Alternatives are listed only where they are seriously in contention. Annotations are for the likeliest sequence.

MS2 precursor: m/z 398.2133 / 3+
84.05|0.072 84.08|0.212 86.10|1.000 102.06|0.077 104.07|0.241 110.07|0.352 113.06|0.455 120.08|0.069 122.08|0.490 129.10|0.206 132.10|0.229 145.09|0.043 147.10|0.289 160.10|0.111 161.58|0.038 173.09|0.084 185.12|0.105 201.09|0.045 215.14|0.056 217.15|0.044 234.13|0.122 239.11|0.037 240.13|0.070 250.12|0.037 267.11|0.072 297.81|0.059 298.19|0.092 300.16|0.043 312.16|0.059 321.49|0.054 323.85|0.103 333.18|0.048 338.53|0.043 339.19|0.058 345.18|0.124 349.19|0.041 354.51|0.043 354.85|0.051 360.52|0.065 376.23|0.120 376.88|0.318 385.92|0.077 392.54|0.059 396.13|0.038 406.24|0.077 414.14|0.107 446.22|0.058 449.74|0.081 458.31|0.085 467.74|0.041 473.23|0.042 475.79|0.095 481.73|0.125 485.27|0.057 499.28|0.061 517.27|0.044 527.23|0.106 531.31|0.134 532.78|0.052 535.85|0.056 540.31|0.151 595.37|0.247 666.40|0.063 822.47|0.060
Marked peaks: {"imm E-H2O": 84.05, "imm L/I": 86.10, "imm E": 102.06, "imm H": 110.07, "y1": 132.10, "a2": 239.11, "b2": 267.11, "y5^2+": 298.19, "prec-CH4SO^3+": 376.88, "b3-H2O": 396.13, "b3": 414.14, "b7^2+": 446.22, "y4": 458.31, "b8-NH3^2+": 473.23, "b8^2+": 481.73, "b4": 527.23, "y5": 595.37, "y6": 666.40}
Sequence: HEM(+15.99)LAHRAVL
Certainty: 0.99
Mods: oxidation on M3; Chemical formula: C51H85N17O14S; Calculated mass: 1191.6183 Da; Precursor mass error: -0.2 ppm; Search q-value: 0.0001; Precursor neutral mass: 1191.618 Da

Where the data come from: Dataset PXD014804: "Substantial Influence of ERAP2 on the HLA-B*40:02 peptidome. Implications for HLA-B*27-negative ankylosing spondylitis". Sample organism: Homo sapiens. The study asks how the aminopeptidase ERAP2 shapes the peptide repertoire presented by HLA-B*40:02, an MHC class I allele linked to ankylosing spondylitis. HLA-B*40:02-bound peptides from wild-type and CRISPR ERAP2-knockout C1R-B*40:02 transfectant cells were compared by label-free quantitative LC-MS/MS, with three independent preparations per cell line. Recorded for this sample: strain: HMy2.C1R transfected with HLA-B*40:02; material: B lymphoblastoid cells; extract: HLA class I-bound peptides (W6/32 immunoaffinity, acid elution). No enzymatic digestion preceded the measurement of these peptides. Recorded with HCD fragmentation (instrument: Q Exactive).